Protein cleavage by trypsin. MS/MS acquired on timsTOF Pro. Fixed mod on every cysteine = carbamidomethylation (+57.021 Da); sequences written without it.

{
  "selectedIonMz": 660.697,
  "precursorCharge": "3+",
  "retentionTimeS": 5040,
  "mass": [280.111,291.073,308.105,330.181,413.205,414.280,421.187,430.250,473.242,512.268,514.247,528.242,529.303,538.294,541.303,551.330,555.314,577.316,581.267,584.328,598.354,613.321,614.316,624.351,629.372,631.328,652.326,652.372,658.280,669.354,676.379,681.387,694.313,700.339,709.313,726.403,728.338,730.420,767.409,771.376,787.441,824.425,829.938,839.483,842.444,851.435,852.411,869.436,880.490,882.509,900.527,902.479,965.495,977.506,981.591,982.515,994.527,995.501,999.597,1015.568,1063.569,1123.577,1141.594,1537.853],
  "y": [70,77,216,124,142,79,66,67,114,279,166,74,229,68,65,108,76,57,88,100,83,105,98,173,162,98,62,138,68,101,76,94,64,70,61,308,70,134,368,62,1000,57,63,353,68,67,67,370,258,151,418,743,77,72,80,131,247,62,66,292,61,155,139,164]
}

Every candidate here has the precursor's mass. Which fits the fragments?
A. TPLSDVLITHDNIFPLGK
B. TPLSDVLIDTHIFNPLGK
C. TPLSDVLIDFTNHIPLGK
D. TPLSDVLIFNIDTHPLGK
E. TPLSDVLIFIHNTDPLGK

(D)
Matched b and y ion counts: 5 for A, 5 for B, 5 for C, 10 for D and 7 for E.

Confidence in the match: confident, 99%
Interpreted peaks: PLSD internal 413.21, PLSDV internal 512.27, b5 514.25, y5 551.33, b6 613.32, y6 652.37, b7 726.40, y7 767.41, b8 839.48, y8 880.49, y9-17 977.51, y9 994.53, y10-18 1123.58, y10 1141.59
Probable co-eluting peptide: LVDNLNAEIVLGTVQNIR [z=3] - b5 555.31, y5 629.37, b6 669.35, y6 730.42, y7 787.44, b8 869.44, y8 900.53, b9 982.52, y9 999.60